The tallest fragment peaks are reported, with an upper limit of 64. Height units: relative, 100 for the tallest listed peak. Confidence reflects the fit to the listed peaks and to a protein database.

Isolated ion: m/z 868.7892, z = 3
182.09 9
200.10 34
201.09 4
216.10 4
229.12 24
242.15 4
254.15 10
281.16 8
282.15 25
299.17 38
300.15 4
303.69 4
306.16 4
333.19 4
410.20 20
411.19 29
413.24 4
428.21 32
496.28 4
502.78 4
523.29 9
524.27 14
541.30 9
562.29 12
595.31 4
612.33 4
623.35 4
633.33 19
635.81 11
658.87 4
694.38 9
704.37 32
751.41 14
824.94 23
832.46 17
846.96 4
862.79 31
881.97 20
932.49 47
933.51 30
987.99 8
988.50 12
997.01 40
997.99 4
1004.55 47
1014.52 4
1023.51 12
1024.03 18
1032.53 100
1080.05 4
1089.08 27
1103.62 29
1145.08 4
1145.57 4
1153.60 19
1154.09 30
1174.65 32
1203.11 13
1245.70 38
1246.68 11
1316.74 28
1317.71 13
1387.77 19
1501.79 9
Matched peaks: y3 +ASR = 333.19 | y6 +SAA = 562.29 | y7 +A = 633.33 | y8 +A = 704.37 | y9 +K = 832.46 | y10 +T = 933.51 | y11 +A = 1004.55 | y11++ = 502.78 | y12 +V = 1103.62 | y13 +A = 1174.65 | y14 +A = 1245.70 | y14++ = 623.35 | y15 +A = 1316.74 | y15++ = 658.87 | y16 +A = 1387.77 | y16++ = 694.38 | y17 +N = 1501.79 | y17++ = 751.41 | y18++ +F = 824.94 | y19++ +N = 881.97 | y20++ +T = 932.49 | y21++ +E = 997.01 | y22++ +A = 1032.53 | y23++ +I = 1089.08 | y24++ +E = 1153.60 | y25++ +V = 1203.11 | b2 +QA = 200.10 | b3 +V = 299.17 | b4 +E = 428.21 | b5 +I = 541.30 | b6 +A = 612.33 | y21-H2O++ = 987.99 | y21-NH3++ = 988.50 | y22-H2O++ = 1023.51 | y22-NH3++ = 1024.03 | y23-H2O++ = 1080.05 | y24-NH3++ = 1145.08 | b2-H2O = 182.09 | b3-H2O = 281.16 | b3-NH3 = 282.15 | b4-H2O = 410.20 | b4-NH3 = 411.19 | b5-H2O = 523.29 | b5-NH3 = 524.27 | b6-NH3 = 595.31 | precursor-H2O+++ = 862.79 | int AE = 201.09 | int TN = 216.10 | int VE = 229.12 | int AAV = 242.15 | int AVE = 300.15 | int AVEI = 413.24 | y24++ iso1 = 1154.09
Proposed sequence: QAVEIAETNFNAAAAVATKAASAAASR (prob. 99%)
Mods: none
Elemental formula: C110H182N34O39
Precursor mass error: +5.9 ppm
Intensity explained: 93%
Cleavages seen: 21 of 26
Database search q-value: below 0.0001
Precursor neutral mass: 2603.346 Da

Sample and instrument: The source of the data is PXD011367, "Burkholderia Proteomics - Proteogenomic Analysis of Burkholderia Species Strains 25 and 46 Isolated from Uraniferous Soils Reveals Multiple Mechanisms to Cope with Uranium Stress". The sample derives from Burkholderia sp. H5.7(2011). The sample: strain: SRS-46; genome: SAMN08567954; material: cells; treatment: untreated (no uranium); dose: 0 µM uranium; time: 1 day; medium: 4 M medium with 0.04% yeast extract. Protein cleavage by trypsin. What were the spectra measured on? Q Exactive.